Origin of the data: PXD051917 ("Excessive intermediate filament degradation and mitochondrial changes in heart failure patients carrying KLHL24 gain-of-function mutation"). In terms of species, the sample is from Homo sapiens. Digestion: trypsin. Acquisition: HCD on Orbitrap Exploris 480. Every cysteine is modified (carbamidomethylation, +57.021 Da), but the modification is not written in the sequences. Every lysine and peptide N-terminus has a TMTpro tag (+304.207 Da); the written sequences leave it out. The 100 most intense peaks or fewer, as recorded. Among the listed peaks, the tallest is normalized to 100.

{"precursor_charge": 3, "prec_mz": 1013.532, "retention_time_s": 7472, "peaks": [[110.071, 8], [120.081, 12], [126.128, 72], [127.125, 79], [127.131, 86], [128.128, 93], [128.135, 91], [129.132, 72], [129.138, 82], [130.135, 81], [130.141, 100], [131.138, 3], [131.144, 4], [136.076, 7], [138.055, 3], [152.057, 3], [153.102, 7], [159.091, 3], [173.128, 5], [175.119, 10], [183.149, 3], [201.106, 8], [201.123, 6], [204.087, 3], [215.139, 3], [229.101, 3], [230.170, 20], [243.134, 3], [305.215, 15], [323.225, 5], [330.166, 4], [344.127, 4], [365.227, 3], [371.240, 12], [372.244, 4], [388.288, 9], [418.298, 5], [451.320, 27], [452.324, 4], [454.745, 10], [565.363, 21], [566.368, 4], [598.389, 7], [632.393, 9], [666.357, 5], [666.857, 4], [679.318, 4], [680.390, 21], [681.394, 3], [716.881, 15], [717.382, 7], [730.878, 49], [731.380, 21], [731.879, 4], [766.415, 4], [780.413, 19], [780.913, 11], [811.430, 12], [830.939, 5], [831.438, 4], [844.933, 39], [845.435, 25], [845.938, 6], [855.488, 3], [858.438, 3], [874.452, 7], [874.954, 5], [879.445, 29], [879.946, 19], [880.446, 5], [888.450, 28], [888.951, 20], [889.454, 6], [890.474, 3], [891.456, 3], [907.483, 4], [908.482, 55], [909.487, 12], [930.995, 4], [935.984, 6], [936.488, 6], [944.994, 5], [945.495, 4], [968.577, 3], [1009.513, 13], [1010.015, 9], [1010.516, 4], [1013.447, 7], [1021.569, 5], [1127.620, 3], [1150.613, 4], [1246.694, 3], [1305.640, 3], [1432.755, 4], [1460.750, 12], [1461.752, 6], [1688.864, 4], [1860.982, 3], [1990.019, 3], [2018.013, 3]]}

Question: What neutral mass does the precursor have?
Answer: Subtract 1.00728 from the m/z and multiply the result by 3: 3037.574 Da.

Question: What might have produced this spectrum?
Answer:
- IREYFGGFGEVESIELPMDNK (prob. 99%)

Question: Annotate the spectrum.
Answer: 451.320: y1, 565.363: y2, 680.390: y3, 811.430: y4, 908.482: y5, 454.745: y5²⁺, 1021.569: y6, 1150.613: y7, 418.298: b1, 1127.620: b7, 666.357: b9²⁺, 1460.750: b10, 730.878: b10²⁺, 780.413: b11²⁺, 1688.864: b12, 844.933: b12²⁺, 888.450: b13²⁺, 944.994: b14²⁺, 2018.013: b15, 1009.513: b15²⁺, 890.474: y5-H2O, 891.456: y5-NH3, 879.445: b13-H2O²⁺, 935.984: b14-H2O²⁺, 1432.755: a10, 1990.019: a15, 173.128: int SI-CO, 201.106: int PM-CO, 201.123: int SI, 215.139: int IE-CO, 229.101: int PM, 243.134: int IE, 330.166: int ESI, 344.127: int PMD, 120.081: imm F, 136.076: imm Y, 305.215: intact tag, 126.128: reporter, 127.125: reporter, 127.131: reporter, 128.128: reporter, 128.135: reporter, 129.132: reporter, 129.138: reporter, 130.135: reporter, 130.141: reporter, 131.138: reporter, 131.144: reporter, 452.324: y1 iso1, 566.368: y2 iso1, 666.857: b9²⁺ iso1, 681.394: y3 iso1, 731.380: b10²⁺ iso1, 731.879: b10²⁺ iso2, 780.913: b11²⁺ iso1, 845.435: b12²⁺ iso1, 845.938: b12²⁺ iso2, 879.946: b13-H2O²⁺ iso1, 880.446: b13-H2O²⁺ iso2, 888.951: b13²⁺ iso1, 889.454: b13²⁺ iso2, 909.487: y5 iso1, 936.488: b14-H2O²⁺ iso1, 945.495: b14²⁺ iso1, 1010.015: b15²⁺ iso1, 1010.516: b15²⁺ iso2, 1461.752: b10 iso1